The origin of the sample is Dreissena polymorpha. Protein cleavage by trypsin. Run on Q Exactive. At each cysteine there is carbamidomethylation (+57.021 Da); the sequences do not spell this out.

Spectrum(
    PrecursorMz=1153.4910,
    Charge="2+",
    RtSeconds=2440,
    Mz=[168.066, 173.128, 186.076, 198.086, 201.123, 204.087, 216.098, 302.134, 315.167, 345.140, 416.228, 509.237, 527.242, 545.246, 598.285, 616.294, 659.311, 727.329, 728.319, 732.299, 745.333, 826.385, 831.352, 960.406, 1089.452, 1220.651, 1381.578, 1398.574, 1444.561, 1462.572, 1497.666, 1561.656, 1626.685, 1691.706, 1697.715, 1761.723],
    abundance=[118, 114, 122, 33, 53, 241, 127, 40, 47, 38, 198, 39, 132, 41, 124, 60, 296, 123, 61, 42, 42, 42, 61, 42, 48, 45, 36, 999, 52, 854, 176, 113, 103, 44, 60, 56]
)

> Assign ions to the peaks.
{"y4": 416.228, "y7 +GGE": 659.311, "y9 +GD": 831.352, "y10 +E": 960.406, "y11 +E": 1089.452, "y14 +PM[+15.9949]E": 1462.572, "y15 +V": 1561.656, "b2 +SI": 201.123, "b3 +N": 315.167, "b5 +TE": 545.246, "b6 +A": 616.294, "b7 +E": 745.333, "b17": 1761.723, "y14-CH4SO": 1398.574, "y14-H2O": 1444.561, "y16-CH4SO": 1626.685, "b5-H2O": 527.242, "b6-H2O": 598.285, "b7-H2O": 727.329, "b7-NH3": 728.319, "b8-H2O": 826.385, "b17-CH4SO": 1697.715, "a2": 173.128, "internal-NT-H2O": 198.086, "internal-NT": 216.098, "internal-TEA": 302.134, "internal-NTE": 345.140}

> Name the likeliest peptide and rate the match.
SINTEAEVPM[+15.9949]EEEGDGGEGPSR
Assignment confidence: high